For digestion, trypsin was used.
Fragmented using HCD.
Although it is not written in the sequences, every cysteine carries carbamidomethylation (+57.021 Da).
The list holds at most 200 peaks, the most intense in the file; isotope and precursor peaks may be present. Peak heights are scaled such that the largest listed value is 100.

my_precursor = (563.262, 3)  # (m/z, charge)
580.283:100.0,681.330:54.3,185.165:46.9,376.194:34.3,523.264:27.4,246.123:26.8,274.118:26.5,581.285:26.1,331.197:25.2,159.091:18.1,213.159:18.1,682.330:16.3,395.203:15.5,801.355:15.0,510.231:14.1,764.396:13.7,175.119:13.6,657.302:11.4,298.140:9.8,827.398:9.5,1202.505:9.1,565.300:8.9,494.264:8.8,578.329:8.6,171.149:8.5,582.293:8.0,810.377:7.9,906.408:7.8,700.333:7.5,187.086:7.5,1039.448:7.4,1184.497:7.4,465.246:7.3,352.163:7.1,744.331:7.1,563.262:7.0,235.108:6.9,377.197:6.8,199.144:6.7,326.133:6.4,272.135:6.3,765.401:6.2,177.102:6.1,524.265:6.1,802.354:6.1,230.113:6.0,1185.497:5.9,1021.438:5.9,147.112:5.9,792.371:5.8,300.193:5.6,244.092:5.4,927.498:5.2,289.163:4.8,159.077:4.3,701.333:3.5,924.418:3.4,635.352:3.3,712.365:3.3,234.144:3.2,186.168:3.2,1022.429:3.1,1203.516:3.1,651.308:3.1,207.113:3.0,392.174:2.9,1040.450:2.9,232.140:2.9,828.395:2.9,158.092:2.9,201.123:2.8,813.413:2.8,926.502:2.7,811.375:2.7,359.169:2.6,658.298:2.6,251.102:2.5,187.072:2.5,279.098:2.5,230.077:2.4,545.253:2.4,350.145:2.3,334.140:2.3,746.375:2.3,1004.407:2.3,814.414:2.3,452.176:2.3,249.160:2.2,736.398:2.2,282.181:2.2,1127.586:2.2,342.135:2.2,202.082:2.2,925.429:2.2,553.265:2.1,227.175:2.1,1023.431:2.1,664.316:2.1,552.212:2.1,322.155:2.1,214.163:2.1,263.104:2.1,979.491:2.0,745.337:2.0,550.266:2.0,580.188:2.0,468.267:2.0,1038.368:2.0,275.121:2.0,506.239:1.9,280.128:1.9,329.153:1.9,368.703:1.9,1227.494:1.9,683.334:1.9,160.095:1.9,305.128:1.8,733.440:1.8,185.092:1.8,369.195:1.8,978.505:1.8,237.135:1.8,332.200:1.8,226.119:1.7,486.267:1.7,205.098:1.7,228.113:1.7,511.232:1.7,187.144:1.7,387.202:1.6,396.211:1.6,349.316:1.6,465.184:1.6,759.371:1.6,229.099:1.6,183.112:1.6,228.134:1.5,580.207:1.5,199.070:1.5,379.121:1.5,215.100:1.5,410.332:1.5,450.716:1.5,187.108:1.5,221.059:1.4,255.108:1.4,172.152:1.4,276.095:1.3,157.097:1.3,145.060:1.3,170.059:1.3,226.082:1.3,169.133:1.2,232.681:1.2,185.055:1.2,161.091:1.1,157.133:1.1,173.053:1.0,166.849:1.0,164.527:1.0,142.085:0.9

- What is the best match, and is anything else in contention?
  VLSWYDNETGFSNR
Certainty: secure, 99%

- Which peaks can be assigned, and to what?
  175.119  y1
289.163  y2
376.194  y3
523.264  y4
580.283  y5
681.330  y6
810.377  y7
924.418  y8
1039.448  y9
1202.505  y10
213.159  b2
300.193  b3
486.267  b4
158.092  y1-NH3
272.135  y2-NH3
359.169  y3-NH3
506.239  y4-NH3
792.371  y7-H2O
906.408  y8-H2O
1021.438  y9-H2O
1022.429  y9-NH3
1184.497  y10-H2O
282.181  b3-H2O
468.267  b4-H2O
185.165  a2
563.262  precursor^3
159.077  internal-TG
177.102  internal-GF-CO
183.112  internal-LS-H2O
201.123  internal-LS
202.082  internal-SN
205.098  internal-GF
207.113  internal-FS-CO
226.082  internal-NE-H2O
230.077  internal-DN
235.108  internal-FS
244.092  internal-NE
246.123  internal-SW-CO
251.102  internal-YD-CO
274.118  internal-SW
279.098  internal-YD
369.195  internal-LSW-H2O
387.202  internal-LSW
550.266  internal-LSWY
552.212  internal-SWYD
159.091  imm(W)
160.095  imm(W) 13C
186.168  a2 13C
214.163  b2 13C
275.121  internal-SW 13C
377.197  y3 13C
524.265  y4 13C
581.285  y5 13C
582.293  y5 13C2
682.330  y6 13C
683.334  y6 13C2
811.375  y7 13C
925.429  y8 13C
1023.431  y9-NH3 13C
1040.450  y9 13C
1185.497  y10-H2O 13C
1203.516  y10 13C
Probable second peptide in the scan: VHDLIGEVDFAYPSK (3+), giving y1 147.112, y2 234.144, b2 237.135, y3 331.197, b3 352.163, b4 465.246, y4 494.264, y5 565.300, b5 578.329, b6 635.352, y6 712.365, b7 764.396, y7 827.398